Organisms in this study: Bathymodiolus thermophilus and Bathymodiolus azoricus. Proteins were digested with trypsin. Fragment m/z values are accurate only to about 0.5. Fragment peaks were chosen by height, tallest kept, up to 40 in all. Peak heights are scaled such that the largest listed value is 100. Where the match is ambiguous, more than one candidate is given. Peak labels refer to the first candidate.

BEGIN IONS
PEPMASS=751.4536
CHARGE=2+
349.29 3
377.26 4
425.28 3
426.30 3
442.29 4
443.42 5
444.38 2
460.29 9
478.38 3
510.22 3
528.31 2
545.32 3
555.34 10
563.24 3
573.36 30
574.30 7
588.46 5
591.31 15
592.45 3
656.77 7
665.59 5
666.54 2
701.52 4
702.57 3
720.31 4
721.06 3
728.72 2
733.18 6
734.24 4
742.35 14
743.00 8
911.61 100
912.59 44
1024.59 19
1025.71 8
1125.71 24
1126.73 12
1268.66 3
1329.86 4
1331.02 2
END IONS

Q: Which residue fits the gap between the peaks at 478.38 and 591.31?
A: gap=112.93; residue=leucine or isoleucine (L/I); residue mass=113.08

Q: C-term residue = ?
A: Lysine [K].

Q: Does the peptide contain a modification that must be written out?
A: Nope.

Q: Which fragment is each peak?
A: {"y4": 460.29, "y5": 588.46, "y6": 701.52, "y8": 911.61, "y10": 1125.71, "y12": 1329.86, "y12 2+": 665.59, "b4": 377.26, "b5": 478.38, "b6": 591.31, "b12": 1268.66, "y4-H2O": 442.29, "b6-H2O": 573.36, "a4": 349.29, "y9 or b10-H2O": 1024.59, "precursor-H2O 2+": 742.35, "b6 isotope": 592.45, "y8 isotope": 912.59, "y10 isotope": 1126.73, "y12 isotope": 1331.02}

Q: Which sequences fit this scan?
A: TAGFTLPILQILSK
Chance of being right: 99%

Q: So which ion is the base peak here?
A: The ion y8 gives the peak at m/z 911.61; it corresponds to the last 8 residues (PILQILSK), charge 1+.

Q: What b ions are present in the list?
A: b4, b5, b6 and b12.

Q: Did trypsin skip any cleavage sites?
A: It has none.